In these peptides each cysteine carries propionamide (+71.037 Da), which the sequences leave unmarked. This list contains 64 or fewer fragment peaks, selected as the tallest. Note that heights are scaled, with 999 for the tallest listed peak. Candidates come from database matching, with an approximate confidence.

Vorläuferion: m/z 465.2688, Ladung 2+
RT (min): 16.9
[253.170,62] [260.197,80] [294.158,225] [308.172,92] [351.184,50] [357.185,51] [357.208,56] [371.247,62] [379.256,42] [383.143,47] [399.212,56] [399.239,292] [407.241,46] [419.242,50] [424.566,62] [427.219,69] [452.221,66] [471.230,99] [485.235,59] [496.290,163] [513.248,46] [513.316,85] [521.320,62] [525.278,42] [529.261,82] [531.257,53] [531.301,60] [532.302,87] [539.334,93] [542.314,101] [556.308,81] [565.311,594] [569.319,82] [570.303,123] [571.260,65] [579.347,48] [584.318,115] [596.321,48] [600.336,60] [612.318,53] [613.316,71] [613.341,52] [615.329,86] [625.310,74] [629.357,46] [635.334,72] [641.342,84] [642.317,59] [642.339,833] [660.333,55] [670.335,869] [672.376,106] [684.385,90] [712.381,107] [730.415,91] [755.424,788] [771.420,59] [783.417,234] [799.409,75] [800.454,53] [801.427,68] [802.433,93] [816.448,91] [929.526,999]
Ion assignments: 260.197 y2 +LK | 531.301 y4 +PC | 660.333 y5 +E | 816.448 y6 +R | 399.239 b3 +IRE | 496.290 b4 +P | 670.335 b5 +C | 783.417 b6 +L | 642.317 y5-H2O | 799.409 y6-NH3 | 253.170 b2-NH3 | 371.247 a3 | 642.339 a5 | 755.424 a6 | 929.526 parent
Matches:
#1 IREPCLK | firm
PTMs: only the fixed ones
Formula: C40H72N12O11S
Error: +7.1 ppm
Backbone bonds with an ion: 6 of 6
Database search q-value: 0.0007
Taxon: Homo sapiens
Neutral mass: 928.523 Da
Order not shown by the fragments: none

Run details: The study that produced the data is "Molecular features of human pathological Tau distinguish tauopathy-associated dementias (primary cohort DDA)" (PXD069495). The sample under study is from Homo sapiens. Sample conditions: material: cerebral cortex; clinical group: Alzheimer disease; extract: sarkosyl-insoluble fraction. The proteins were cleaved with trypsin. The data come from timsTOF Pro.